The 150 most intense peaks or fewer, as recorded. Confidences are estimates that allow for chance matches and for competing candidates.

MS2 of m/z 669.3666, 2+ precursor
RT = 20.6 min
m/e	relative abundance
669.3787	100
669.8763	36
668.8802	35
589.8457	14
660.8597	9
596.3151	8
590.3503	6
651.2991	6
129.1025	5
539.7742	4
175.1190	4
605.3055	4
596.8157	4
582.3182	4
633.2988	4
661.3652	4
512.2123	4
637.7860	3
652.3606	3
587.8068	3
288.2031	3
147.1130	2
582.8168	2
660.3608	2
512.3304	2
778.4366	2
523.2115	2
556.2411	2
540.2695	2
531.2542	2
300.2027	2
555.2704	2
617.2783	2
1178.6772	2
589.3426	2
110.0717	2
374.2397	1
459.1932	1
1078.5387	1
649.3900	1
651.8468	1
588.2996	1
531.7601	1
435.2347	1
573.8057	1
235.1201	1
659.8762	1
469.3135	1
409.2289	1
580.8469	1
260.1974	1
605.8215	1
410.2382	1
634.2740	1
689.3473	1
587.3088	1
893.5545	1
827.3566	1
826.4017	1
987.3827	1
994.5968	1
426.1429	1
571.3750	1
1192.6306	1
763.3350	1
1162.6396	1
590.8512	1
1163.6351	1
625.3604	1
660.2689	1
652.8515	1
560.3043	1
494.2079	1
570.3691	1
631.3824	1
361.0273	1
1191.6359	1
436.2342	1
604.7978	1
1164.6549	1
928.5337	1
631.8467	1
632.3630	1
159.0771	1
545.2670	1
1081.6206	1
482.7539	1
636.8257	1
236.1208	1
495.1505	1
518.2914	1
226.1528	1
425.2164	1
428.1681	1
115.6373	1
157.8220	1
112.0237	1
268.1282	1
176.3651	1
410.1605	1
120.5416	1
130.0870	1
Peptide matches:
1. RLNKHEE[Carbamidomethyl]NLK, 90%
Modifications: carbamidomethylation on E7
Elemental formula: C56H96N20O18
Bonds covered: 6 of 9
Protein: Large ribosomal subunit protein uL29 (RPL35, P42766)
Position in protein: 94-103
Protein's organism: Homo sapiens
Residues whose order the peaks leave open: R1-K4
Peak assignments:
- 110.0717: Imm-H
- 129.1025: y(1)-H2O
- 130.0870: y(1)-NH3
- 147.1130: y(1)
- 260.1974: y(2)
- 374.2397: y(3)
- 482.7539: b(7)^2
- 512.3304: b(4)
- 539.7742: b(8)^2
- 560.3043: y(4)
- 582.3182: y(9)-H2O^2
- 582.8168: y(9)-H2O^2 13C
- 587.3088: b(9)-H2O^2
- 587.8068: b(9)-NH3^2
- 596.3151: b(9)^2
- 596.8157: b(9)^2 13C
- 631.3824: b(5)-H2O
- 632.3630: b(5)-NH3
- 649.3900: b(5)
- 660.3608: precursor-H2O^2
- 660.8597: precursor-NH3^2
- 661.3652: precursor-NH3^2 13C
- 689.3473: y(5)
- 778.4366: b(6)
- 826.4017: y(6)
- 1078.5387: b(8)

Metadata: This one is from Homo sapiens. The sample: material: cells; extract: anti-Flag immunoprecipitation. Digestion: trypsin. Mass spectrometer Q Exactive HF, fragmentation HCD.